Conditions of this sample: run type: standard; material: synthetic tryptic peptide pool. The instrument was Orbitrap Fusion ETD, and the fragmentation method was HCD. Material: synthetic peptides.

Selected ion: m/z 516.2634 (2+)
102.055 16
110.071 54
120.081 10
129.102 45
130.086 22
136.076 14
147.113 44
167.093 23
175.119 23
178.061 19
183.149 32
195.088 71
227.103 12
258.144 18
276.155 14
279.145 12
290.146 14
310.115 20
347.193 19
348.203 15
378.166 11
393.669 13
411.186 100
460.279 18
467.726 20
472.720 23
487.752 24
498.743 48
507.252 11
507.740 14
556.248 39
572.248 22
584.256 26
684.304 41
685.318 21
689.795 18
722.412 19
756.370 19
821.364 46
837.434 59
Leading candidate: GHDYVLAEK - 99%
Mods: none
Bonds covered: 7 of 8
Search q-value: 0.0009
Specificity: one end was not made by the enzyme
Peak annotations:
102.055 16 E immonium
110.071 54 H immonium
120.081 10 ?
129.102 45 y1-H2O
130.086 22 y1-NH3
136.076 14 Y immonium
147.113 44 y1
167.093 23 a2
175.119 23 ?
178.061 19 ?
183.149 32 ?
195.088 71 b2
227.103 12 ?
258.144 18 y2-H2O
276.155 14 y2
279.145 12 ?
290.146 14 ?
310.115 20 b3
347.193 19 y3
348.203 15 ?
378.166 11 internal-DYV
393.669 13 ?
411.186 100 ?
460.279 18 y4
467.726 20 ?
472.720 23 ?
487.752 24 y8(2+)
498.743 48 ?
507.252 11 precursor-H2O(2+)
507.740 14 ?
556.248 39 ?
572.248 22 b5
584.256 26 ?
684.304 41 ?
685.318 21 ?
689.795 18 ?
722.412 19 y6
756.370 19 b7
821.364 46 ?
837.434 59 y7